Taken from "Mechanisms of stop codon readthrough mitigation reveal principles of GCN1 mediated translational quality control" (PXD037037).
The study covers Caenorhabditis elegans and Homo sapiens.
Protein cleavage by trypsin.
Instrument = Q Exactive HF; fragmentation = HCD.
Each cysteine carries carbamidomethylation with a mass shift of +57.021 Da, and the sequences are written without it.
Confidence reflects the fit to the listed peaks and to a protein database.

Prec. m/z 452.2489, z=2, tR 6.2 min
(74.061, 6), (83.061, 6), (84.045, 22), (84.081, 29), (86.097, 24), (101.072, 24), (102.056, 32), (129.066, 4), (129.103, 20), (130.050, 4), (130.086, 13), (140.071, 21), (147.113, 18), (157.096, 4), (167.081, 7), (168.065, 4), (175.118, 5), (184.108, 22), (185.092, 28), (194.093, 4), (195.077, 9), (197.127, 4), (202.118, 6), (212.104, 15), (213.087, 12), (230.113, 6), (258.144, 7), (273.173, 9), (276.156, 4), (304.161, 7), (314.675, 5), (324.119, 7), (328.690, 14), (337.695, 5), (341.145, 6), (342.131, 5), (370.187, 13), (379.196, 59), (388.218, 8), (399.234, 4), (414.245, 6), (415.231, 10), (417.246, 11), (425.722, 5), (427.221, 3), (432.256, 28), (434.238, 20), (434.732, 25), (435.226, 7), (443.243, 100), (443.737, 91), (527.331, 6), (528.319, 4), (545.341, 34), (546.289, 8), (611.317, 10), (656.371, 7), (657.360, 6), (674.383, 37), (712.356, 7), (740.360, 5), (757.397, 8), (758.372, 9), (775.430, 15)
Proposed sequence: QTEIREK
Chance of being right: 99%
Modifications: none; Calculated monoisotopic mass: 902.4821 Da; Explained intensity: 75%; Backbone bonds with an ion: 6 of 6; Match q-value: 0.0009; Precursor neutral mass: 902.483 Da
Assigned peaks: 74.061 is imm T | 84.045 is imm E-H2O | 84.081 is imm K-NH3 | 86.097 is imm L/I | 101.072 is a1 | 102.056 is imm E | 129.103 is y1-H2O | 130.086 is y1-NH3 | 147.113 is y1 | 202.118 is a2 | 212.104 is b2-H2O | 213.087 is b2-NH3 | 230.113 is b2 | 258.144 is y2-H2O | 273.173 is y4^2 | 276.156 is y2 | 314.675 is b5^2 | 328.690 is y5-H2O^2 | 337.695 is y5^2 | 341.145 is b3-H2O | 342.131 is b3-NH3 | 370.187 is b6-H2O^2 | 379.196 is b6^2 | 388.218 is y6^2 | 399.234 is internal EIR | 414.245 is y3-H2O | 415.231 is y3-NH3 | 432.256 is y3 | 443.243 is parent-H2O^2 | 443.737 is parent-NH3^2 | 527.331 is y4-H2O | 528.319 is y4-NH3 | 545.341 is y4 | 611.317 is b5-NH3 | 656.371 is y5-H2O | 657.360 is y5-NH3 | 674.383 is y5 | 740.360 is b6-NH3 | 775.430 is y6